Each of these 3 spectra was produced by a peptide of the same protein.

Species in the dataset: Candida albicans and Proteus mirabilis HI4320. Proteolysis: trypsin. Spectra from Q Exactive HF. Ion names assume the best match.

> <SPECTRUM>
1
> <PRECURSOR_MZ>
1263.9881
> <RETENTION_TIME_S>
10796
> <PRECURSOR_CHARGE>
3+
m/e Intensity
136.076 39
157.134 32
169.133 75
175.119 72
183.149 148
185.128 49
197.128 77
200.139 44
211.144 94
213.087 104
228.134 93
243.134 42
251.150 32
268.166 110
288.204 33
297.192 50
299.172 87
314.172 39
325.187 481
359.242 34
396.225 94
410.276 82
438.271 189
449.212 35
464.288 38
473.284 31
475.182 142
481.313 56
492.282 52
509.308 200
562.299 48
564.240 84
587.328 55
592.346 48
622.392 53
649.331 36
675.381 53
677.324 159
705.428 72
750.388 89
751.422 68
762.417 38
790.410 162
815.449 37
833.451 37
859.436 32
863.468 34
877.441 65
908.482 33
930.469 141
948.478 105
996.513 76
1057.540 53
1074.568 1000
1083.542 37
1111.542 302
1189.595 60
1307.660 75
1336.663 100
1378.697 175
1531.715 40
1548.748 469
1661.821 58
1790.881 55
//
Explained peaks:
175.119 → y1 +R
288.204 → y2 +L
359.242 → y3 +A
473.284 → y4 +N
587.328 → y5 +N
750.388 → y6 +Y
863.468 → y7 +L
1074.568 → y9 +PN
1189.595 → y10 +D
1336.663 → y11 +F
1548.748 → y13 +PD
1661.821 → y14 +L
1790.881 → y15 +E
213.087 → b2 +DP
564.240 → b5 +DVH
677.324 → b6 +L
790.410 → b7 +L
877.441 → b8 +S
948.478 → b9 +A
1111.542 → b10 +Y
1307.660 → b12 +PV
1378.697 → b13 +A
908.482 → b17++
1057.540 → y9-NH3
1531.715 → y13-NH3
859.436 → b8-H2O
930.469 → b9-H2O
649.331 → a6
762.417 → a7
1083.542 → a10
157.134 → int(IA-CO)
169.133 → int(PV-CO)
183.149 → int(PI-CO)
185.128 → int(IA)
197.128 → int(PV)
200.139 → int(IN-CO)
211.144 → int(PI)
228.134 → int(IN)
243.134 → int(IE)
251.150 → int(HL)
268.166 → int(PVA)
299.172 → int(NIA)
314.172 → int(AIE)
325.187 → int(PIN)
396.225 → int(APIN)
438.271 → int(PINI)
449.212 → int(PDVH)
475.182 → int(PDFD)
509.308 → int(PINIA)
562.299 → int(PDVHL)
592.346 → int(PVAPIN)
622.392 → int(PINIAI)
675.381 → int(PDVHLL)
136.076 → imm. Y
What it could be: {"DPDVHLLSAYPVAPINIAIELPDFDPNLYNNALR": "99%"}

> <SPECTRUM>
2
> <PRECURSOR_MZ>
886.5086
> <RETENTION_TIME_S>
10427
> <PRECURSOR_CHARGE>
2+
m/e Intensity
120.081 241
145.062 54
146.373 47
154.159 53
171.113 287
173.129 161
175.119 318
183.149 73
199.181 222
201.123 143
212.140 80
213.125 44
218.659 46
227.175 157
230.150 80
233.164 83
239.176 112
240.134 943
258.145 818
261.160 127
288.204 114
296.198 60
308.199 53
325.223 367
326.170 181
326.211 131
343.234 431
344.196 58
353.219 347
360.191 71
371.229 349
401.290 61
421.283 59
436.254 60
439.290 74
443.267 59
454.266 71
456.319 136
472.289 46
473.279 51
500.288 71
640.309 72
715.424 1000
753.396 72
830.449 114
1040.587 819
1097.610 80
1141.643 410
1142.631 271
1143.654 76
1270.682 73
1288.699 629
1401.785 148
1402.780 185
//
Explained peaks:
175.119 → y1 +R
288.204 → y2 +L
401.290 → y3 +L
715.424 → y5 +WQ
830.449 → y6 +D
1040.587 → y8 +PL
1141.643 → y9 +T
1288.699 → y10 +F
1401.785 → y11 +I
171.113 → b2 +LG
258.145 → b3 +S
371.229 → b4 +L
1270.682 → y10-H2O
240.134 → b3-H2O
353.219 → b4-H2O
230.150 → a3
343.234 → a4
145.062 → int(GS)
173.129 → int(SL-CO)
199.181 → int(LI-CO)
201.123 → int(SL)
227.175 → int(LI)
233.164 → int(IF-CO)
261.160 → int(IF)
326.170 → int(PLD)
640.309 → int(PLDWQ)
753.396 → int(PLDWQL)
120.081 → imm. F
1402.780 → y11 iso1
What it could be: {"LGSLIFTPLDWQLLR": "99%"}

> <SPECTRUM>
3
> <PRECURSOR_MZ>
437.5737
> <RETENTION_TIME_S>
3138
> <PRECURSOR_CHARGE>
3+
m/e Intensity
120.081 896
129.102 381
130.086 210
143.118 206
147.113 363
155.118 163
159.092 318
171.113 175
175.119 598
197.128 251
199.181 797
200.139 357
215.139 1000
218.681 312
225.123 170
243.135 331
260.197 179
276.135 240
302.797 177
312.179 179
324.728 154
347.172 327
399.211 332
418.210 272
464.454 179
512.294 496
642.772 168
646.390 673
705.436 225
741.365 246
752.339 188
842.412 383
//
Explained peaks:
175.119 → y1 +R
312.179 → y2 +H
399.211 → y3 +S
512.294 → y4 +L
741.365 → y6 +ND
842.412 → y7 +T
199.181 → a2
What it could be: {"LIELTNDLSHR": "99%"}

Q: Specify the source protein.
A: Universal stress protein E (uspE, B4ETT2, Proteus mirabilis).

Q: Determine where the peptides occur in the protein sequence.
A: LGSLIFTPLDWQLLR (122-136), LIELTNDLSHR (176-186), DPDVHLLSAYPVAPINIAIELPDFDPNLYNNALR (190-223).

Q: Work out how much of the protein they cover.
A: 19% (60 of 316 residues).